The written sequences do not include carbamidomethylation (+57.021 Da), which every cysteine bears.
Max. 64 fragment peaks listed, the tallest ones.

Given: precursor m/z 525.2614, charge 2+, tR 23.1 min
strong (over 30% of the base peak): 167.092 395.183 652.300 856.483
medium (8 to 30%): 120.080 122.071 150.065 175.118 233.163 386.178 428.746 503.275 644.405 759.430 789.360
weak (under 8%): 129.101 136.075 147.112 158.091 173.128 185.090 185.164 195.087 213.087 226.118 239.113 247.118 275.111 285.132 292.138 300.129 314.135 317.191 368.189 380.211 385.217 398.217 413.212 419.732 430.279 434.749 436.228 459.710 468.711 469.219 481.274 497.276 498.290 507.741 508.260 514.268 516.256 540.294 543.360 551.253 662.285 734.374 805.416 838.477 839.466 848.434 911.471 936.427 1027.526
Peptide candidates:
- LFHTDNFR (very strong, 99%)
PTMs: none
Chemical formula: C48H68N14O13
Precursor mass error: -0.7 ppm
Explained intensity: 31%
Backbone bonds with an ion: 6 of 7
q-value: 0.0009
Protein match: Probable glycerol-3-phosphate dehydrogenase 2 (gpdh-2, P34517)
Location: 224-231
Organism: Caenorhabditis elegans
Peak identities: 175.118 (y1), 436.228 (y3), 551.253 (y4), 652.300 (y5), 789.360 (y6), 395.183 (y6++), 936.427 (y7), 398.217 (b3), 158.091 (y1-NH3), 386.178 (y6-H2O++), 459.710 (y7-H2O++), 233.163 (a2), 516.256 (p-H2O++), 120.080 (immonium F)

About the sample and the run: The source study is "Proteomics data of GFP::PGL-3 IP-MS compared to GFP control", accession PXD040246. The sample derives from Caenorhabditis elegans. The sample: material: embryos; treatment: heat stress (26 °C); extract: GFP-Trap immunoprecipitation. enzyme=trypsin. How were the spectra acquired? On Orbitrap Exploris 480, using HCD.